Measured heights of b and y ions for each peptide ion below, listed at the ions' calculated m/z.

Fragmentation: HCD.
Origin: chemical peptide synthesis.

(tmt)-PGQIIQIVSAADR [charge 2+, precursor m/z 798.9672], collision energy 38
175.119 / 1000 = y1
290.146 / 50 = y2
361.183 / 30 = y3
384.244 / 160 = b2
432.220 / 70 = y4
512.303 / 600 = b3
519.252 / 90 = y5
618.321 / 130 = y6
625.387 / 550 = b4
731.405 / 120 = y7
738.471 / 380 = b5
859.463 / 200 = y8
866.530 / 540 = b6
972.547 / 320 = y9
979.614 / 270 = b7
1078.682 / 180 = b8
1085.631 / 170 = y10
1165.714 / 60 = b9
1213.690 / 50 = y11
1270.711 / 100 = y12
1422.815 / 210 = b12

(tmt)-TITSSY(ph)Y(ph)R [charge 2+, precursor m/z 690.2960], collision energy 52
175.119 / 1000 = y1
331.218 / 710 = b1
418.149 / 110 = y2
444.302 / 250 = b2
545.350 / 180 = b3
632.382 / 130 = b4
719.414 / 80 = b5

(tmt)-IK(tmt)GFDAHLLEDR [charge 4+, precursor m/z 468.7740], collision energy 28
175.119 / 90 = y1
290.146 / 70 = y2
323.182 / 20 = y5^2
391.711 / 100 = y6^2
409.913 / 320 = b7^3
419.188 / 100 = y3
427.230 / 400 = y7^2
447.608 / 120 = b8^3
452.805 / 10 = b4^2
485.303 / 30 = b9^3
510.318 / 1000 = b5^2
528.317 / 40 = b10^3
532.273 / 310 = y4
545.837 / 630 = b6^2
566.659 / 60 = b11^3
614.366 / 160 = b7^2
645.357 / 220 = y5

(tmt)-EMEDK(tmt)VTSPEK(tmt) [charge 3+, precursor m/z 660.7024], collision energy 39
301.689 / 80 = y3^2
359.213 / 490 = b1
376.276 / 580 = y1
490.253 / 170 = b2
505.318 / 120 = y2
546.294 / 470 = b5^2
595.828 / 360 = b6^2
602.371 / 1000 = y3
619.296 / 210 = b3
623.892 / 970 = y7^2
646.352 / 340 = b7^2
681.406 / 180 = y8^2
689.403 / 470 = y4
689.868 / 280 = b8^2
734.323 / 940 = b4
745.927 / 100 = y9^2
790.451 / 590 = y5
802.916 / 190 = b10^2
811.447 / 220 = y10^2
889.519 / 200 = y6
1190.649 / 40 = b6

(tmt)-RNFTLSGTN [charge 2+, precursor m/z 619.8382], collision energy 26
133.061 / 260 = y1
234.108 / 140 = y2
291.130 / 60 = y3
374.719 / 80 = b4^2
378.162 / 80 = y4
386.271 / 50 = b1
431.261 / 160 = b5^2
474.777 / 220 = b6^2
491.246 / 50 = y5
500.314 / 70 = b2
503.288 / 180 = b7^2
553.811 / 1000 = b8^2
647.383 / 60 = b3
748.430 / 80 = b4
861.514 / 190 = b5
948.546 / 120 = b6
1005.568 / 140 = b7
1106.616 / 130 = b8

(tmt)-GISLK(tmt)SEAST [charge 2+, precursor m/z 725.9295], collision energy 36
120.066 / 50 = y1
287.192 / 350 = b1
400.276 / 270 = b2
479.328 / 320 = b5^2
487.308 / 210 = b3
522.845 / 170 = b6^2
587.366 / 1000 = b7^2
600.392 / 190 = b4
622.884 / 670 = b8^2
666.400 / 630 = b9^2
851.467 / 110 = y6
964.551 / 80 = y7
1051.583 / 190 = y8

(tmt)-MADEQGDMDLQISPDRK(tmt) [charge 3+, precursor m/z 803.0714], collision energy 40
266.692 / 420 = y2^2
361.211 / 480 = b1
372.732 / 120 = y4^2
376.276 / 910 = y1
432.248 / 250 = b2
532.377 / 400 = y2
547.275 / 1000 = b3
593.361 / 390 = y8^2
676.317 / 370 = b4
716.395 / 270 = y10^2
744.457 / 190 = y4
804.376 / 400 = b5
831.489 / 230 = y5
944.573 / 180 = y6
976.424 / 500 = b7
1072.631 / 170 = y7
1222.492 / 430 = b9

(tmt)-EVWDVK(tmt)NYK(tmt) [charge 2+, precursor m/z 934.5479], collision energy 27
359.213 / 480 = b1
376.276 / 330 = y1
458.281 / 500 = b2
505.824 / 60 = y4^2
539.339 / 170 = y2
555.358 / 1000 = y5^2
608.361 / 70 = b6^2
612.871 / 70 = y6^2
644.361 / 230 = b3
653.382 / 200 = y3
665.382 / 90 = b7^2
705.911 / 210 = y7^2
746.914 / 120 = b8^2
755.445 / 410 = y8^2
759.387 / 900 = b4
858.456 / 220 = b5
1010.640 / 190 = y4
1109.708 / 560 = y5
1215.714 / 130 = b6
1224.735 / 190 = y6
1329.757 / 60 = b7
1410.815 / 150 = y7
1492.820 / 90 = b8